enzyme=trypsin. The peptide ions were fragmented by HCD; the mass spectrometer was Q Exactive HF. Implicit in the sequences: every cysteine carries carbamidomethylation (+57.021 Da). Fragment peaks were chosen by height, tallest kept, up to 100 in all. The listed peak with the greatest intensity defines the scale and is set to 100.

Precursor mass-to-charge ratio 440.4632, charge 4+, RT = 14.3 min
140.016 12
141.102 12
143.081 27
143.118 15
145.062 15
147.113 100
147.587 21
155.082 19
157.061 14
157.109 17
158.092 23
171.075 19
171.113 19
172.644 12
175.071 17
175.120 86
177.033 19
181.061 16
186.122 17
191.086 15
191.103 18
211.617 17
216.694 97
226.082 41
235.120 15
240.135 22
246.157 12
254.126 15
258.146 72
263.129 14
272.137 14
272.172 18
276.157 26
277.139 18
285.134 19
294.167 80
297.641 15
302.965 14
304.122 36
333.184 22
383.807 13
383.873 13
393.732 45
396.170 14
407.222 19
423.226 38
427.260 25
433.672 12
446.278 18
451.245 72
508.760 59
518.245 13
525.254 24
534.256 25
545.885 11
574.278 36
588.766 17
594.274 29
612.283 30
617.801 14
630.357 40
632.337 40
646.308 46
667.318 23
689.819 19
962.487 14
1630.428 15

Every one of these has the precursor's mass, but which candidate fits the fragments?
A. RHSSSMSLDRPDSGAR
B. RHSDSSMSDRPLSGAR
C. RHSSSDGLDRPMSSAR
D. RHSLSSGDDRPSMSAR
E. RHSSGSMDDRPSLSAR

E.

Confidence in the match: very high
Fragment matches:
internal-SG: 145.062
b2 2+: 147.587
internal-SS-H2O: 157.061
y1-H2O: 157.109
y1-NH3: 158.092
internal-SS: 175.071
y1: 175.120
b3 2+: 191.103
y2: 246.157
b5-H2O 2+: 254.126
y5-H2O 2+: 258.146
b5 2+: 263.129
internal-DR: 272.137
b2-H2O: 276.157
b2-NH3: 277.139
b2: 294.167
b6-H2O 2+: 297.641
y3: 333.184
y7 2+: 393.732
y4: 446.278
y8 2+: 451.245
y9 2+: 508.760
b5: 525.254
y10 2+: 574.278
b6-H2O: 594.274
b6: 612.283
y11 2+: 617.801
y6: 630.357
y12 2+: 646.308
y13 2+: 689.819